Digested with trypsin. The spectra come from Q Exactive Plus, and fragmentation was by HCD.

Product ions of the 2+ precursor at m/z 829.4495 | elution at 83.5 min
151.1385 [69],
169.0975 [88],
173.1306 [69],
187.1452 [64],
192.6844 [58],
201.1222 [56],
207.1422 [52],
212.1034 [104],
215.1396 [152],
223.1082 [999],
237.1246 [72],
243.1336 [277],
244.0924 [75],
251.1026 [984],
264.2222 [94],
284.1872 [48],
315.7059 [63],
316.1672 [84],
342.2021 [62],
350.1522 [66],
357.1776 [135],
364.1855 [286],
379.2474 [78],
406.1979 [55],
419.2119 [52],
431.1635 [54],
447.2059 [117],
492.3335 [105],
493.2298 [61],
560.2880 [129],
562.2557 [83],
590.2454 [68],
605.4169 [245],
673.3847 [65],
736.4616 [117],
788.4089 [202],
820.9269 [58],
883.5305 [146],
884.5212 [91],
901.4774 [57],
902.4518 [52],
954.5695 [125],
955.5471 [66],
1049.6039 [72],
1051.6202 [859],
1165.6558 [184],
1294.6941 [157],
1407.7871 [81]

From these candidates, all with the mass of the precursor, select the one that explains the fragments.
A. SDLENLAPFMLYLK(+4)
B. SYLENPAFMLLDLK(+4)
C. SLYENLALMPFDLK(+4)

B; SYLENPAFMLLDLK(+4). b and y ions with a match: 2 for A, 15 for B and 9 for C.

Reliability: 99%
What each peak is: 223.11 [a2]; 251.10 [b2]; 1051.62 [y9]; 364.19 [b3]; 243.13 [int(LE)]; 605.42 [y5]; 1165.66 [y10]; 1294.69 [y11]; 215.14 [int(LE-CO)]; 883.53 [y7]; 357.18 [int(LEN)]; 560.29 [int(PAFML)]; 954.57 [y8]; 736.46 [y6]; 447.21 [int(PAFM)]; 492.33 [y4]; 212.10 [int(NP)]; 264.22 [y2]; 169.10 [int(PA)]; 316.17 [int(PAF)]; 1407.79 [y12]; 379.25 [y3]; 244.09 [int(EN)]; 151.14 [y1]; 590.25 [b5-NH3]; 350.15 [int(AFM)]; 342.20 [int(LLD)]; 493.23 [b4]; 820.93 [parent-NH3++]; 406.20 [int(YLE)]